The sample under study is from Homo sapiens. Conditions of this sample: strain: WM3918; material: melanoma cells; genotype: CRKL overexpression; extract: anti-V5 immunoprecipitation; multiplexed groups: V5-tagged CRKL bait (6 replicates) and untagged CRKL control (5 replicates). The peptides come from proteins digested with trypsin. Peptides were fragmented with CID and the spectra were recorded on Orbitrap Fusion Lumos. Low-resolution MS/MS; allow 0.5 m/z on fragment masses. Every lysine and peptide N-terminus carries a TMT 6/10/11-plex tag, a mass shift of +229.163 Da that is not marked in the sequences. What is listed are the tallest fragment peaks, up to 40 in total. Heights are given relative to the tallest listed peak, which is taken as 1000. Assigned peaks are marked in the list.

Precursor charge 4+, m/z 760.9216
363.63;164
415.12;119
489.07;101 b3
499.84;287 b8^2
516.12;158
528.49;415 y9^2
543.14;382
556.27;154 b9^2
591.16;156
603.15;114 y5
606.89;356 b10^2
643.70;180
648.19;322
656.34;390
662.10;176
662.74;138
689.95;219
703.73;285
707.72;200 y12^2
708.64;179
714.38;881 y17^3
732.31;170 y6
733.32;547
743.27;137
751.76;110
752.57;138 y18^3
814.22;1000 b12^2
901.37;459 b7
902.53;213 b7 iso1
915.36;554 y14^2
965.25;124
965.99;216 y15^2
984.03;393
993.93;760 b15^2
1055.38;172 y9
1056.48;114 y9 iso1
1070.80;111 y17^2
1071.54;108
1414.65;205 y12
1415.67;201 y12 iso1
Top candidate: DSGPLSDPITGKPYVPLLEAEEVR
Assignment confidence: probable, 90%
Calculated monoisotopic mass: 3039.6534 Da
Precursor error: +1.3 ppm
Cleavages seen: 10 of 23
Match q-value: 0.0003
From protein: ATP-dependent RNA helicase DHX30 (DHX30, Q7L2E3)
Protein positions: 389-412
Organism: Homo sapiens
Neutral mass: 3039.657 Da